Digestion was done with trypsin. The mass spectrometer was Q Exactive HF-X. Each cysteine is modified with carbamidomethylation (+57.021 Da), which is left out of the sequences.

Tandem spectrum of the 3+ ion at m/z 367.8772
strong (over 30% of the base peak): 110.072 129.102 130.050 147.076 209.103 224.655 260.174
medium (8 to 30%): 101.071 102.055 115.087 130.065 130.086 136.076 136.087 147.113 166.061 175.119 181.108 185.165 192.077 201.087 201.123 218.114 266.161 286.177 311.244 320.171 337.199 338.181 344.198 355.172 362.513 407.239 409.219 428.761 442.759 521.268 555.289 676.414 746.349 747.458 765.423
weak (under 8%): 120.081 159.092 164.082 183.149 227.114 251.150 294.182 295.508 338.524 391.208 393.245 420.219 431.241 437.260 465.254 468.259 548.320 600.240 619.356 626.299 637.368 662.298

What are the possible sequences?
1. AHKPLSIHAQ	99%

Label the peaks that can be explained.
y1 = 147.076, y2 = 218.114, y3 = 355.172, y4 = 468.259, y5 = 555.289, y7 = 765.423, y9^3 = 344.198, b2 = 209.103, b3 = 337.199, b7 = 747.458, b8^2 = 442.759, y1-NH3 = 130.050, y2-NH3 = 201.087, b3-NH3 = 320.171, a2 = 181.108, int. LS = 201.123, int. IH = 251.150, int. HK = 266.161, int. SIH = 338.181, int. SIHA = 409.219, int. PLSIH = 548.320, int. PLSIHA = 619.356, Imm-Q = 101.071, Imm-H = 110.072